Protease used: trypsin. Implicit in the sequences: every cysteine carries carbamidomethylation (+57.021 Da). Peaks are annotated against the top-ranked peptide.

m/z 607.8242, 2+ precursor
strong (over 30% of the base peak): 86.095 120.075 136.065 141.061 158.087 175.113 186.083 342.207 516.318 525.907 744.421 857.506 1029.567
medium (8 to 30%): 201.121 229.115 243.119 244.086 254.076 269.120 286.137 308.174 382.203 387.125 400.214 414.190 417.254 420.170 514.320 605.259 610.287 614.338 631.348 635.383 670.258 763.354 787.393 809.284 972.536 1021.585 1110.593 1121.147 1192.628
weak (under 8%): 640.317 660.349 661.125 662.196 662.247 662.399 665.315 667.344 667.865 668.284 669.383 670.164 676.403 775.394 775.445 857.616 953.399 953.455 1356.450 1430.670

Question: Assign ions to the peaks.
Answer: y1 +R 175.113 | y3 +LE 417.254 | y4 +V 516.318 | y5 +D 631.348 | y6 +L 744.421 | y7 +L 857.506 | y8 +D 972.536 | y9 +G 1029.567 | b2 +NA 186.083 | y3-NH3 400.214 | y5-NH3 614.338 | a2 158.087 | internal DL-CO 201.121 | internal DL 229.115 | internal GDL 286.137 | internal DLL 342.207 | imm. L/I 86.095

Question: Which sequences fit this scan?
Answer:
1) NAGDLLDVLER (confidence 0.99)